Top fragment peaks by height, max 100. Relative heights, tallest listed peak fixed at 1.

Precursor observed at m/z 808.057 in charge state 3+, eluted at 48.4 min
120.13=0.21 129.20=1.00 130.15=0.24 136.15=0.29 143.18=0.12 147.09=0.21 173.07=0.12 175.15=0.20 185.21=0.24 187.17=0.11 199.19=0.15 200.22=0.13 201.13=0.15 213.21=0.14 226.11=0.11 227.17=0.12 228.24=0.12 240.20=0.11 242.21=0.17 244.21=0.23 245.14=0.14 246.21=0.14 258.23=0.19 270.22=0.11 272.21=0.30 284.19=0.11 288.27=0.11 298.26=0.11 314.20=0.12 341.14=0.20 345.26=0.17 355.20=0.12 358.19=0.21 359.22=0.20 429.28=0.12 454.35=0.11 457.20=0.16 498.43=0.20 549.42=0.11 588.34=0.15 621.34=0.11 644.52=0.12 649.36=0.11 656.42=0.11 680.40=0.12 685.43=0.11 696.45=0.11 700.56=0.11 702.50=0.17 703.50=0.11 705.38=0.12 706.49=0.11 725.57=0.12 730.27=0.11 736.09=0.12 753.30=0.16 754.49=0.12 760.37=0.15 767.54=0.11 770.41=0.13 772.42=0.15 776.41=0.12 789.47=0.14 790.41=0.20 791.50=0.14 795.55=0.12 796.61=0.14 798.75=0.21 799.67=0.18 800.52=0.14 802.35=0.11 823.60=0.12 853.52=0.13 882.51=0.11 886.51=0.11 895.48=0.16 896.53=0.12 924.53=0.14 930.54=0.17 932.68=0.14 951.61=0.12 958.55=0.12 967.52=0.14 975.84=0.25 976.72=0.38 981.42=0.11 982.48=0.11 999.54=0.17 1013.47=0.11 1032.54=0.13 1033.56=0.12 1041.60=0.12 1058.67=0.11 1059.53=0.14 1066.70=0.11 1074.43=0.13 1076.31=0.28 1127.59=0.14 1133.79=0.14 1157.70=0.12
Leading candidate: [Carbamidomethyl]-VDSISTYETELKNC[Carbamidomethyl]HDNLVK
Confidence: medium
Also possible: VD[Carbamidomethyl]SISTYETELKNC[Carbamidomethyl]HDNLVK, very low
Measured neutral mass: 2421.149 Da
Matched peaks for the first candidate: 129.20: a1 or y1-H2O, 136.15: Imm-Y, 147.09: y1, 244.21: a2, 246.21: y2, 272.21: b2, 588.34: y5, 685.43: y11(2+), 725.57: y6, 736.09: y12(2+), 932.68: y15(2+), 982.48: y8-NH3, 999.54: y8, 1032.54: b17(2+) or y17(2+), 1076.31: y18(2+), 1127.59: y9, 1133.79: y19(2+)

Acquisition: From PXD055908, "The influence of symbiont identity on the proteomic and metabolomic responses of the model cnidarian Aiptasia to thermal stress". The sample under study is from Exaiptasia diaphana. Experimental condition: material: host tissue fraction (symbionts removed). Digestion enzyme: trypsin. Fragment spectra were generated by HCD and measured on Orbitrap Fusion Lumos. The fragment scans are low resolution (about ±0.5 m/z).